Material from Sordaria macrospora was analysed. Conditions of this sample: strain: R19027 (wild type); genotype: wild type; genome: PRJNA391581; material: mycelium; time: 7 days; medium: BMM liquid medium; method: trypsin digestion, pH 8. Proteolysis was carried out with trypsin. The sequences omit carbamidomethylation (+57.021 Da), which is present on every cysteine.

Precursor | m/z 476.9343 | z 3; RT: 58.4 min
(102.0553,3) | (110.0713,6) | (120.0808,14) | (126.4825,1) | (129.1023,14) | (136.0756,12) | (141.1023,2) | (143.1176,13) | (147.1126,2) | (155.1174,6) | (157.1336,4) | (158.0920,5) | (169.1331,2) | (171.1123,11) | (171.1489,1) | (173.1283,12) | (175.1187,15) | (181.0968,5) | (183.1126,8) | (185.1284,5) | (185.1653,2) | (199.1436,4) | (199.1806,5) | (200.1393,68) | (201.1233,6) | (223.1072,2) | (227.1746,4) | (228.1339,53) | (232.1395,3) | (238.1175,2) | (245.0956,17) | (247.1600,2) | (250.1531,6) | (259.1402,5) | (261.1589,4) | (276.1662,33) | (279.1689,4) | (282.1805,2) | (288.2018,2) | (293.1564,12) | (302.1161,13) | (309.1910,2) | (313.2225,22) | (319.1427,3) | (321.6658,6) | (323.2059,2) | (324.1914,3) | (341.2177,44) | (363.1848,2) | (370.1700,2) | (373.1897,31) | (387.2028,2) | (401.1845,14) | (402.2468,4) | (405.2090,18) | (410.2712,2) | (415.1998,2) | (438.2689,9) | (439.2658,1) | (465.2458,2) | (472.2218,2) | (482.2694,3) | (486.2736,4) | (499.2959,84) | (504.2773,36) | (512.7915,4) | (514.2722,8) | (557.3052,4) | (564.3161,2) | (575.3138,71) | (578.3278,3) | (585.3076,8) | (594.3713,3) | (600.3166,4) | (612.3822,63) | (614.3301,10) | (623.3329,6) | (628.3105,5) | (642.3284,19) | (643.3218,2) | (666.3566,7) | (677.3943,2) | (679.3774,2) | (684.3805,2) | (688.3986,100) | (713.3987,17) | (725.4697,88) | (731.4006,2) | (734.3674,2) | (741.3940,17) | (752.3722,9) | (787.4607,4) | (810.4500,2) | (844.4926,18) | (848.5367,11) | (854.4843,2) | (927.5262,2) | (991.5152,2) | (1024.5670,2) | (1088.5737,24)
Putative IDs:
1. LGGIPM[+15.9949]GVIAVETR [very strong, 99%]
Mods: oxidation on M6
Elemental formula: C62H109N17O19S
Matched intensity: 58%
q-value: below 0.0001
Protein's organism: Sordaria macrospora
Measured neutral mass: 1427.781 Da
Order not fixed by the main ion series: L1-G2
Annotated peaks: imm(E) 102.0553 | a2 143.1176 | internal IA-CO 157.1336 | y1-NH3 158.0920 | b2 171.1123 | y1 175.1187 | internal IA 185.1284 | a3 200.1393 | b3 228.1339 | internal PM[+15.9949] 245.0956 | y2-NH3 259.1402 | y2 276.1662 | internal PM[+15.9949]G 302.1161 | a4 313.2225 | b4-H2O 323.2059 | b4 341.2177 | y3-H2O 387.2028 | internal PM[+15.9949]GV 401.1845 | y3 405.2090 | internal GIPM[+15.9949] 415.1998 | b5 438.2689 | y4 504.2773 | internal PM[+15.9949]GVI 514.2722 | y5-H2O 557.3052 | y5 575.3138 | b7-CH4SO 578.3278 | b6 585.3076 | a7 614.3301 | b7 642.3284 | b8-CH4SO 677.3943 | y6 688.3986 | a8 713.3987 | b8 741.3940 | y7 787.4607 | y8 844.4926 | b9 854.4843 | y9-CH4SO 927.5262 | y9 991.5152 | y10 1088.5737
Further peaks fit a co-eluting peptide: NLILPGIGR, 2+, precursor 476.80. Ions: y2 232.1395 | y4 402.2468 | y5 499.2959 | y6 612.3822 | y7 725.4697